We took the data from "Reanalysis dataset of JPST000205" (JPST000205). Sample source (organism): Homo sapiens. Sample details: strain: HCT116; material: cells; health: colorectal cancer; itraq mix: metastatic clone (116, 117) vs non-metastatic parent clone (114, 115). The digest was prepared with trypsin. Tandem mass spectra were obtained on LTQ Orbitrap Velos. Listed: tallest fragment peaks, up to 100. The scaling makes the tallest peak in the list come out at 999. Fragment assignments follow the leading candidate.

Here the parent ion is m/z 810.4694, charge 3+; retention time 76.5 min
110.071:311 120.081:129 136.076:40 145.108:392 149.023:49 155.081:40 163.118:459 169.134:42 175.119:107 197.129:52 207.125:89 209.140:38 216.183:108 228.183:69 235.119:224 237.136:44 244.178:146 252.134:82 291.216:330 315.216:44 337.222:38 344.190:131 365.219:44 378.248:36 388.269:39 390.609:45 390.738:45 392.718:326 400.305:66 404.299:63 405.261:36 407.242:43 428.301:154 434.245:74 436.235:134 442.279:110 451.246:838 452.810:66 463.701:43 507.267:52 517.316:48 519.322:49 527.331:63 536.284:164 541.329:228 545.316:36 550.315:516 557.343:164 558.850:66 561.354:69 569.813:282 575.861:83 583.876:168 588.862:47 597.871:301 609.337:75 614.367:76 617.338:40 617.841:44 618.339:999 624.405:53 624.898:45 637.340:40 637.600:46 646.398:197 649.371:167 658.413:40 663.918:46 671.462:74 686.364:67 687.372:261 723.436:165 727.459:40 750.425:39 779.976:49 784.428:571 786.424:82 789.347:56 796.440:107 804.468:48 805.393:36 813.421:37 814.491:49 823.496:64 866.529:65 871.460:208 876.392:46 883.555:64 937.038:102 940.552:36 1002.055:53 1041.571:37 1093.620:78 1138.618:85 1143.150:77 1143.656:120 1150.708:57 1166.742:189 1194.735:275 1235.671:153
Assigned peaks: 110.071 Imm-H | 145.108 intact tag | 155.081 internal PG | 207.125 internal PH-CO | 209.140 internal HV-CO | 216.183 a1 | 235.119 internal PH | 237.136 internal HV | 244.178 b1 | 252.134 internal PPG | 291.216 y1 | 315.216 b2 | 344.190 y4^2 | 365.219 internal IPPG | 392.718 y5^2 | 400.305 a3 | 428.301 b3 | 436.235 y6^2 | 442.279 b7^2 | 451.246 y2 | 541.329 b9^2 | 550.315 y3 | 557.343 b4 | 569.813 y9^2 | 588.862 b10-H2O^2 | 597.871 b10^2 | 609.337 y10-H2O^2 | 614.367 b5 | 618.339 y10^2 | 646.398 b11^2 | 687.372 y4 | 723.436 b13^2 | 779.976 b14^2 | 784.428 y5 | 804.468 p-H2O^3 | 814.491 b15-H2O^2 | 823.496 b15^2 | 866.529 b7-NH3 | 871.460 y6 | 883.555 b7 | 937.038 y16^2 | 940.552 b17^2 | 1041.571 y8 | 1093.620 y19^2 | 1138.618 y9 | 1166.742 a10 | 1194.735 b10 | 1235.671 y10
Putative IDs:
1) (+144.10)-VALEGLRPTIPPGISPHVC(+57.02)K(+144.10) (prob. 99%)
Molecular formula: C104[13C]6H185N29[15N]2O28S | Precursor error: -0.2 ppm | Bond coverage: 17 of 19 | From protein: Scaffold protein ILK (ILK, Q13418) | Taxon: Homo sapiens | Observed mass: 2428.386 Da